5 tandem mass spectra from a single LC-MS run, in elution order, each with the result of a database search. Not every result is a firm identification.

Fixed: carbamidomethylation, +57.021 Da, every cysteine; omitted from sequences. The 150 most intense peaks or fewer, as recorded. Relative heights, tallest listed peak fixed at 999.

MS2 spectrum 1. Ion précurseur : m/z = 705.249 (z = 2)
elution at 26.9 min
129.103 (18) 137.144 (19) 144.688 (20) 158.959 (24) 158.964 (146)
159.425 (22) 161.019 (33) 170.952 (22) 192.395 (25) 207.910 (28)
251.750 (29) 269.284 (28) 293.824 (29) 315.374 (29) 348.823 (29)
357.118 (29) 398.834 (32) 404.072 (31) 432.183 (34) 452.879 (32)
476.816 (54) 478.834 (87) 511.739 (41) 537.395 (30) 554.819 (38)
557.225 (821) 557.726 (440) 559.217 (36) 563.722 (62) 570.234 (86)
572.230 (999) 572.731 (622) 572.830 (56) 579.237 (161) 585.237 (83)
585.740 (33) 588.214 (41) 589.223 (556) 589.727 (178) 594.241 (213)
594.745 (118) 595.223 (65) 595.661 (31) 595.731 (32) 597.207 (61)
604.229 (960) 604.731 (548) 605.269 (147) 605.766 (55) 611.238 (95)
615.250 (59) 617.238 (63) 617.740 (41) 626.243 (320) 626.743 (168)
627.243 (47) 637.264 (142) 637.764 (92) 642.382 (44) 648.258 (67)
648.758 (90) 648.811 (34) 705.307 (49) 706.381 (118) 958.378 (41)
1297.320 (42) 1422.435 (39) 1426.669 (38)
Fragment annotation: none made
Candidate peptides: unassigned

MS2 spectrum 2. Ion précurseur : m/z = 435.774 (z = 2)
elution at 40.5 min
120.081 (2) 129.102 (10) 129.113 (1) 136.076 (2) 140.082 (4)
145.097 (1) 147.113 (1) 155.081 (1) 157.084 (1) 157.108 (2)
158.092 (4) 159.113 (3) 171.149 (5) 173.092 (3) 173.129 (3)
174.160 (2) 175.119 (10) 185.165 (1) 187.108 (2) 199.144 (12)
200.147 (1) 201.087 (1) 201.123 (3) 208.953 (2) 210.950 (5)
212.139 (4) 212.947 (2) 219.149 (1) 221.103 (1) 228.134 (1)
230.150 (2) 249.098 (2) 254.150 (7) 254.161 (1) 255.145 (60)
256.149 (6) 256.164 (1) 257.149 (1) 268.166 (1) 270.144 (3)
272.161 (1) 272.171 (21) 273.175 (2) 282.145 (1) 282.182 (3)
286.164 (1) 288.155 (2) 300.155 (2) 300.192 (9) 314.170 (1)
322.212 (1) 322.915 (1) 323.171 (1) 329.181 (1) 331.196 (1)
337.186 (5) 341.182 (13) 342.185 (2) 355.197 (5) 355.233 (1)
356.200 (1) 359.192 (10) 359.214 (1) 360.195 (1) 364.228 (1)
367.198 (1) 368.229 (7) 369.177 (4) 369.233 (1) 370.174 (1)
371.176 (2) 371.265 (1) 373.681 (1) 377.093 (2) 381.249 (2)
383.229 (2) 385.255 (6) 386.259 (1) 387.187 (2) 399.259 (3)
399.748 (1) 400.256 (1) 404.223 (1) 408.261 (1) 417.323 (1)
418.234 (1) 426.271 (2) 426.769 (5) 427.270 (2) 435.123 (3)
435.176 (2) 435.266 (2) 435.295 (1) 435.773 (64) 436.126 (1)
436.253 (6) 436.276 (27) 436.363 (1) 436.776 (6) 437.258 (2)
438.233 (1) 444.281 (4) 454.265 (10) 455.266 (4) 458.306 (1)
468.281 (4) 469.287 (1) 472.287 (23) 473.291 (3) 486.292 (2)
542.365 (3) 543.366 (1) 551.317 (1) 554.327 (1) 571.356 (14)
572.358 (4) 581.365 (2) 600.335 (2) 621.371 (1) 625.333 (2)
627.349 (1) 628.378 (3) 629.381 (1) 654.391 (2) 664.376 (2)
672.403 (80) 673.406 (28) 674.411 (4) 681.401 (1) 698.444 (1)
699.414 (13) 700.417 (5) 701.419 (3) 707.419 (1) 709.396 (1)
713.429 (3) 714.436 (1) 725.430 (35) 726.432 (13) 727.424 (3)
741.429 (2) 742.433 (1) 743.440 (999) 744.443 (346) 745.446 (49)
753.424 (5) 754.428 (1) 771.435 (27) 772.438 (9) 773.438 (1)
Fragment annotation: none made
Candidate peptides: not identified

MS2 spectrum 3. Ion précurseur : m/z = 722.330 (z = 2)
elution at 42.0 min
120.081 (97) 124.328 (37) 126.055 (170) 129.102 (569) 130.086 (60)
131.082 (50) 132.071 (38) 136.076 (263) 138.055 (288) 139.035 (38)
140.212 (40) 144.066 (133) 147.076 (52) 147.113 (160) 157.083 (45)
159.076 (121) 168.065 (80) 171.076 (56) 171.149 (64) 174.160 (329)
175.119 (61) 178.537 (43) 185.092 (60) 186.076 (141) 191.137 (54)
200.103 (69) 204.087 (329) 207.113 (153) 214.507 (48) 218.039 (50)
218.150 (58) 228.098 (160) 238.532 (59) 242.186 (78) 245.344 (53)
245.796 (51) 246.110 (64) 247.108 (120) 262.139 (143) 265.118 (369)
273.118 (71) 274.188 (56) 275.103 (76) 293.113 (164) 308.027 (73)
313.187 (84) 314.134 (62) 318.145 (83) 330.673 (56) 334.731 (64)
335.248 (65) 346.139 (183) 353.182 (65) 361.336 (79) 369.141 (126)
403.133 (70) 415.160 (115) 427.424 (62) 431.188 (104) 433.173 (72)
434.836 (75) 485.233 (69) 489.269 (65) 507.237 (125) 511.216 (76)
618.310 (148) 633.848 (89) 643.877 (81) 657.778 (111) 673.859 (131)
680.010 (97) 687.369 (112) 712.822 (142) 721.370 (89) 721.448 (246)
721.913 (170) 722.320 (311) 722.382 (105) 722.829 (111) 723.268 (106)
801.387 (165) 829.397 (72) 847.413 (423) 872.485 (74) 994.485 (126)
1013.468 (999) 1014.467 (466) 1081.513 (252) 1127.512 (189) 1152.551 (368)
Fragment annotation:
| m/z | ion |
|---|---|
| 175.12 | y(1) +R |
| 801.39 | y(6) |
| 1013.47 | y(8) +PD |
| 507.24 | y(8)^2 |
| 1127.51 | y(9) +N |
| 159.08 | b(2) +GT |
| 246.11 | b(3) +S |
| 431.19 | b(5) +AN |
| 228.10 | b(3)-H2O |
| 511.22 | b(6)-NH3 |
| 131.08 | a(2) |
| 273.12 | internal SAN |
| 314.13 | internal PDT |
| 120.08 | immonium F |
| 136.08 | immonium Y |
| 1014.47 | y(8) 13C |
Candidate peptides:
* GTSANPDTYFQSR: 0.75
* anything else: 0.25
Another precursor seems to contribute: EYASFTQEQVDK, charge 2, m/z 722.83; its peaks: y(1) 147.11, y(2) 262.14, b(2) 293.11, y(4) 489.27, y(5) 618.31, y(7) 847.41, y(8) 994.49, y(9) 1081.51, y(10) 1152.55

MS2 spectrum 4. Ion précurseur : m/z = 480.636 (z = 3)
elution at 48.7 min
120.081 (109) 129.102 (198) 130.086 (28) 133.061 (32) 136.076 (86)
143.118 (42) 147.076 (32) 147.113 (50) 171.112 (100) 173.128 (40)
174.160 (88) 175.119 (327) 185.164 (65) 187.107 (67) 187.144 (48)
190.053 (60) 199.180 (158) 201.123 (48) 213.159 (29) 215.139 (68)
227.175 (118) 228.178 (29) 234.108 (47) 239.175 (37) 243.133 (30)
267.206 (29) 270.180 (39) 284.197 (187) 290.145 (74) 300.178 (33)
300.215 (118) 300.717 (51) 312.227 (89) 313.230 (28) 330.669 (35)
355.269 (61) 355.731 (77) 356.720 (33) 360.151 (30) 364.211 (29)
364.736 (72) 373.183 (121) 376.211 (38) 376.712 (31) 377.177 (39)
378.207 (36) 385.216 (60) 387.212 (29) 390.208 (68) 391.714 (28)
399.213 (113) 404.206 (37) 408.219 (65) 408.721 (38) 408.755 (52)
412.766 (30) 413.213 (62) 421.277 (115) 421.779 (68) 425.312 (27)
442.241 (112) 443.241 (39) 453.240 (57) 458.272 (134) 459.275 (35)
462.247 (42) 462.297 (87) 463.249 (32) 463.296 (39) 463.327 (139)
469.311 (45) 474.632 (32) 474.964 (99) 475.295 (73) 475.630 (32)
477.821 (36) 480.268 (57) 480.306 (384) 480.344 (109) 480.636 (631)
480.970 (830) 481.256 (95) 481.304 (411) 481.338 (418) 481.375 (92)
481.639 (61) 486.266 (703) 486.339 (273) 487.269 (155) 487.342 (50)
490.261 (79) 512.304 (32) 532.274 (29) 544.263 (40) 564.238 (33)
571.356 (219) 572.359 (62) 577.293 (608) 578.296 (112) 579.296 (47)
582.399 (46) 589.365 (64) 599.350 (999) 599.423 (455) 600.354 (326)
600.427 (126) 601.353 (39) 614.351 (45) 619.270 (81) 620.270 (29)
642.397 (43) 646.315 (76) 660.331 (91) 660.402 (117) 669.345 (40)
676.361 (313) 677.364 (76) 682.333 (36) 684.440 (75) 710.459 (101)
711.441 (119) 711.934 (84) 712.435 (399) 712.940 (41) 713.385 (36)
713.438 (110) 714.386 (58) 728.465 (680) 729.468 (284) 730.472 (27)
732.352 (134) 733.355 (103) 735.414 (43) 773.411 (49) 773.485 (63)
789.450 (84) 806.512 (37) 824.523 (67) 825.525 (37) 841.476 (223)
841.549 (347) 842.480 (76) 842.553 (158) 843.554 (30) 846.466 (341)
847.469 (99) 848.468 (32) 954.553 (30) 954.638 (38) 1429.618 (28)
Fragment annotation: none made
Candidate peptides: no confident match

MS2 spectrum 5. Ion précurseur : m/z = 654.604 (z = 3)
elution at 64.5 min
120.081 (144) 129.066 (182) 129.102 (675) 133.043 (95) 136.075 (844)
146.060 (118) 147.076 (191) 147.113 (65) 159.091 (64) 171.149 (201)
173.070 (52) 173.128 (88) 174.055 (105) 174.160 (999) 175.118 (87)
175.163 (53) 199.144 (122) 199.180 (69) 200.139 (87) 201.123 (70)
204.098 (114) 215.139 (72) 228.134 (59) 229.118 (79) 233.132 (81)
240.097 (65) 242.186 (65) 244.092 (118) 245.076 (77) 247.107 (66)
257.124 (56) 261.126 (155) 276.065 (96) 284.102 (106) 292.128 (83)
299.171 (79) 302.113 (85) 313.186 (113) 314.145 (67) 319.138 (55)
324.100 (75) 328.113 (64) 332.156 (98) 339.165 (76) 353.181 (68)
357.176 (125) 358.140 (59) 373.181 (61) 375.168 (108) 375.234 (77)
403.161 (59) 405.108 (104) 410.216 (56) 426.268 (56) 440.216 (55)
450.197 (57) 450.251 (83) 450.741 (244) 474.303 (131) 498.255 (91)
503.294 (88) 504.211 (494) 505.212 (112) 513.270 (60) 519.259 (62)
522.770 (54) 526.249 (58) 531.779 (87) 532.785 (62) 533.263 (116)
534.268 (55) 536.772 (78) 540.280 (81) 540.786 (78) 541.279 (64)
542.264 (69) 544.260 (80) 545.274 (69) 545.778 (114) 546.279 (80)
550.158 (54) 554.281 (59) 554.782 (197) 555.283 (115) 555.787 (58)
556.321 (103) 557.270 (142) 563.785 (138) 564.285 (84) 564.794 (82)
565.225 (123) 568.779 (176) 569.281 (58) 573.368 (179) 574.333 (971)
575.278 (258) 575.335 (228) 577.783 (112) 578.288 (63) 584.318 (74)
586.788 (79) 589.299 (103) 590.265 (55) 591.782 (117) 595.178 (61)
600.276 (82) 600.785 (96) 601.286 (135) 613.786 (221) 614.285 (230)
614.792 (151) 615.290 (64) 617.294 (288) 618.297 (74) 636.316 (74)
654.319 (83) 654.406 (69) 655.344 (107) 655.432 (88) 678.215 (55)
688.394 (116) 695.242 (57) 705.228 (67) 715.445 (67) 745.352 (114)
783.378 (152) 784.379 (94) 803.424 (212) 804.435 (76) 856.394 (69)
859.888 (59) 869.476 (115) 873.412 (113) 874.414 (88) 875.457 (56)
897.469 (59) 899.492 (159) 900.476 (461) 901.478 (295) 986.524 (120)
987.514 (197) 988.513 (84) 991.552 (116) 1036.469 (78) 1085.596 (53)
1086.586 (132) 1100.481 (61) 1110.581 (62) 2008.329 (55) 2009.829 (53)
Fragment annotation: none made
Candidate peptides: unassigned

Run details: Enzyme used for proteolysis: trypsin. Acquisition was done on Q Exactive HF.